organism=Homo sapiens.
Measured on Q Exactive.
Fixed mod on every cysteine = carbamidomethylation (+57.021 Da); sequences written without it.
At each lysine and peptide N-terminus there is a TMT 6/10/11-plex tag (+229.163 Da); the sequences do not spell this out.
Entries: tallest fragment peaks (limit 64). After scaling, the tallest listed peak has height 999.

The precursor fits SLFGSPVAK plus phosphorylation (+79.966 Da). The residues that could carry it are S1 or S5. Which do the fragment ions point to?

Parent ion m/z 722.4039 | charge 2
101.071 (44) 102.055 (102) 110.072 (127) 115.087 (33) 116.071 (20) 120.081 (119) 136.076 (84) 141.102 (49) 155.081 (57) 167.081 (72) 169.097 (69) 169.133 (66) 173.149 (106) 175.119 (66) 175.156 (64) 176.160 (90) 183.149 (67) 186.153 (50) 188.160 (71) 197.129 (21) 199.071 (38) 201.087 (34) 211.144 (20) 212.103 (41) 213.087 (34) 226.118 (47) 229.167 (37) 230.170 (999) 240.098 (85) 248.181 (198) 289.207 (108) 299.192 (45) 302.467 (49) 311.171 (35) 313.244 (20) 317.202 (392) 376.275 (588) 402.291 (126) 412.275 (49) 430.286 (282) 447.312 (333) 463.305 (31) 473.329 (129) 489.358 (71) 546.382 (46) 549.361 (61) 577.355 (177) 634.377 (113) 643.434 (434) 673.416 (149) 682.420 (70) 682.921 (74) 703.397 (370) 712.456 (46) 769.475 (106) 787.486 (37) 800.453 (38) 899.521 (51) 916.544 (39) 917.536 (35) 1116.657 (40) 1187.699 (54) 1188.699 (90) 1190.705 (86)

There is a fit between b1 at 317.202, b3 at 577.355 and b4 at 634.377 and S5, and none between b1 at 317.202, b3 at 577.355 and b4 at 634.377 and S1. The modification is on S5: SLFGS(+79.97)PVAK.

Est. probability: 0.99
Ions assigned: 376.275 is y1, 447.312 is y2, 546.382 is y3, 643.434 is y4, 317.202 is b1, 430.286 is b2, 577.355 is b3, 634.377 is b4, 712.456 is y5-H3PO4, 769.475 is y6-H3PO4, 916.544 is y7-H3PO4, 412.275 is b2-H2O, 703.397 is b5-H3PO4, 800.453 is b6-H3PO4, 899.521 is b7-H3PO4, 289.207 is a1, 402.291 is a2, 549.361 is a3, 673.416 is prec-H3PO4(2+), 169.133 is internal PV-CO, 197.129 is internal PV, 120.081 is imm(F), 230.170 is tag ion, 917.536 is y7-H3PO4 iso1